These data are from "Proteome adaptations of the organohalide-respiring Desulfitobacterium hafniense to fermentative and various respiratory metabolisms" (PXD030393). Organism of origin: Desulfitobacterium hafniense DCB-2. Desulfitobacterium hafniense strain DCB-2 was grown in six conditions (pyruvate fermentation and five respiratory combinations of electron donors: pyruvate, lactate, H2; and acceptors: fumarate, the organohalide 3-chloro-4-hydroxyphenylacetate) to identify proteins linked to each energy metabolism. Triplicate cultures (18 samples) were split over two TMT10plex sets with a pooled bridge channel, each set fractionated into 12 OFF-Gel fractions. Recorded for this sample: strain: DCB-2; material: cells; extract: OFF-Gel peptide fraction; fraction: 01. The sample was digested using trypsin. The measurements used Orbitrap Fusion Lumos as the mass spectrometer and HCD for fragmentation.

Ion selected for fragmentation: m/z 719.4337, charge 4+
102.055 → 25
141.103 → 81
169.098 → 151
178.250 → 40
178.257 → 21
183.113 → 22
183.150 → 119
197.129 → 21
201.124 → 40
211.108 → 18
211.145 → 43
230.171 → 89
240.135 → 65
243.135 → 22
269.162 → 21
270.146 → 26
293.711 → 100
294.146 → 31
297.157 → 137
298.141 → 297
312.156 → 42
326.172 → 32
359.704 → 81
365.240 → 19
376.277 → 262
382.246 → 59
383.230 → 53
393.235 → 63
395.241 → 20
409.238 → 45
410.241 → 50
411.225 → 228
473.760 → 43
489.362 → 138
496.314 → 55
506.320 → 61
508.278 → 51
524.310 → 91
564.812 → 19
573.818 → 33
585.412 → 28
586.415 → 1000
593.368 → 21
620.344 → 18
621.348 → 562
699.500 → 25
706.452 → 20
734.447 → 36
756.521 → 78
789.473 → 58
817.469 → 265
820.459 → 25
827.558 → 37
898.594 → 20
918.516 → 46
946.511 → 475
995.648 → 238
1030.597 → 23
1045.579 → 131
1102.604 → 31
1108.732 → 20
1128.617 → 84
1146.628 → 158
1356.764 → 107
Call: [+229.1629]-YIDPVEVTPIPAELLPAAGIPLK[+229.1629]
Probability: 99%
Modified residues: a TMT 6/10/11-plex tag on the N-terminus and a TMT 6/10/11-plex tag on K23; Precursor error: +4.6 ppm; Bond coverage: 17 of 22; Source protein: Putative cell wall binding repeat 2-containing protein (Dhaf_4506, B8FWK9); Protein positions: 201-223; Organism: Desulfitobacterium hafniense; Measured neutral mass: 2873.706 Da
Interpreted peaks:
Imm-E 102.055
int(PA-CO) 141.103
int(PA) 169.098
int(VT-H2O) 183.113
int(PI-CO) 183.150
int(PV) 197.129
int(VT) 201.124
int(PI) 211.145
cleaved tag 230.171
int(PAA) 240.135
int(EL) 243.135
y3²⁺ 293.711
int(PAAG) 297.157
int(PAE) 298.141
int(DPV) 312.156
int(IDP) 326.172
a1 365.240
y1 376.277
b1 393.235
int(PAAGI) 410.241
int(IPAE) 411.225
y2 489.362
b2 506.320
int(PIPAE) 508.278
int(PAELL) 524.310
y3 586.415
b3 621.348
y4 699.500
y5 756.521
a5 789.473
b5 817.469
y6 827.558
y7 898.594
a6 918.516
b6 946.511
y8 995.648
b7 1045.579
y9 1108.732
b8-H2O 1128.617
b8 1146.628
b10 1356.764